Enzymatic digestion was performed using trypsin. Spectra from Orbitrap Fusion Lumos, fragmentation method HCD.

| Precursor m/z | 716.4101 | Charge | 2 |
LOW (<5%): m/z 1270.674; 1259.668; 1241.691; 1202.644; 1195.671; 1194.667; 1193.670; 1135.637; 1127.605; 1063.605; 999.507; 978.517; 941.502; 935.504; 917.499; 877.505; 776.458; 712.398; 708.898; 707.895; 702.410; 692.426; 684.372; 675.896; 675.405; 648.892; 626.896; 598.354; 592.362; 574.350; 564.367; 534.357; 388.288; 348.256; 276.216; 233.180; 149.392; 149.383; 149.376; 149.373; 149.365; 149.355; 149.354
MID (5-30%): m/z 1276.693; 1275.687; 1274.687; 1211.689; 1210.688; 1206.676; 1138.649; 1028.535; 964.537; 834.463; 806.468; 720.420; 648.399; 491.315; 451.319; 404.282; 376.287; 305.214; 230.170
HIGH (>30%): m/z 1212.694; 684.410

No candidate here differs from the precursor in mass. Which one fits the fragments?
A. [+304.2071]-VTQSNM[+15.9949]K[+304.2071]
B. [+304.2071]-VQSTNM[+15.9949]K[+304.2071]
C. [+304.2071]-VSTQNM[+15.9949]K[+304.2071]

C, peptide [+304.2071]-VSTQNM[+15.9949]K[+304.2071].

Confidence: 0.99
Ions assigned: 451.32 [y1], 598.35 [y2], 712.40 [y3], 941.50 [y5], 1028.54 [y6], 404.28 [b1], 491.32 [b2], 592.36 [b3], 720.42 [b4], 834.46 [b5], 534.36 [y2-CH4SO], 648.40 [y3-CH4SO], 776.46 [y4-CH4SO], 877.51 [y5-CH4SO], 964.54 [y6-CH4SO], 574.35 [b3-H2O], 702.41 [b4-H2O], 917.50 [b6-CH4SO], 376.29 [a1], 564.37 [a3], 692.43 [a4], 806.47 [a5], 684.41 [p-CH4SO++], 707.90 [p-NH3++], 305.21 [whole tag]